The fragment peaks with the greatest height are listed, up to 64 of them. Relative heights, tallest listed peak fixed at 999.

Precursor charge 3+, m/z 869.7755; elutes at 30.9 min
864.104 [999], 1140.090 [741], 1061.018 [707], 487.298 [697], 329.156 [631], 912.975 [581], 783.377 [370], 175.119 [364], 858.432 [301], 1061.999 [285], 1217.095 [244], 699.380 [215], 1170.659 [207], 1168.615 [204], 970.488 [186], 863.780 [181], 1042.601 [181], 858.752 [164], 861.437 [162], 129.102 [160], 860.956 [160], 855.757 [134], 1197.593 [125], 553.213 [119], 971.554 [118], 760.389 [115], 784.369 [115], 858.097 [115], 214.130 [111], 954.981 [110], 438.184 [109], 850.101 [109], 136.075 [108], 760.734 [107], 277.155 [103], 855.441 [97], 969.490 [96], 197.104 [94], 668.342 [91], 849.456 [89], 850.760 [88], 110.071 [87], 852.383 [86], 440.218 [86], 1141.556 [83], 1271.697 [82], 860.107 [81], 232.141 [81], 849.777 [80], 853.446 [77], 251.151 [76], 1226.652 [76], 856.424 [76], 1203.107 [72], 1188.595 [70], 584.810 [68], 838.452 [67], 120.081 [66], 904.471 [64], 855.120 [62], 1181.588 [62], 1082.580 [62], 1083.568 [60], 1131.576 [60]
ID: GRDPNKDQSYFLSLMRPDQIAR
Certainty: very likely
Chemical formula: C112H179N35O35S
Monoisotopic mass: 2606.3024 Da
Intensity explained: 65%
Protein: tRNA-specific 2-thiouridylase MnmA (mnmA, B2UPK4)
Position in protein: 140-161
Species: Akkermansia muciniphila
Precursor neutral mass: 2606.305 Da
Order not shown by the fragments: G1-R2, P4-K6, Q8-R16, P17-D18, Q19-I20
Peak annotations:
- 120.081: imm F
- 136.075: imm Y
- 175.119: y1
- 197.104: b2-NH3
- 214.130: b2
- 329.156: b3
- 487.298: y4
- 584.810: y10-H2O²⁺
- 668.342: b6
- 699.380: y6
- 760.389: y19³⁺
- 783.377: b7
- 838.452: y7-NH3
- 863.780: p-H2O³⁺
- 864.104: p-NH3³⁺
- 904.471: y15-NH3²⁺
- 912.975: y15²⁺
- 954.981: b16²⁺
- 969.490: y8-NH3
- 970.488: y16²⁺
- 1061.018: b18²⁺
- 1082.580: y9-NH3
- 1131.576: y19-NH3²⁺
- 1140.090: y19²⁺
- 1168.615: y10-H2O
- 1181.588: b20²⁺
- 1188.595: y20-H2O²⁺
- 1197.593: y20²⁺
- 1217.095: b21²⁺

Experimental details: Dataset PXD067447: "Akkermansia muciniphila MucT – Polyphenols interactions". Sample origin: Akkermansia muciniphila ATCC BAA-835. Sample details: strain: MucT (ATCC BAA-835); material: cells; medium: basal medium; treatment: vehicle control; time: 21 h. The peptides result from digestion with trypsin. Note that the data were acquired on Orbitrap Exploris 480 with HCD fragmentation.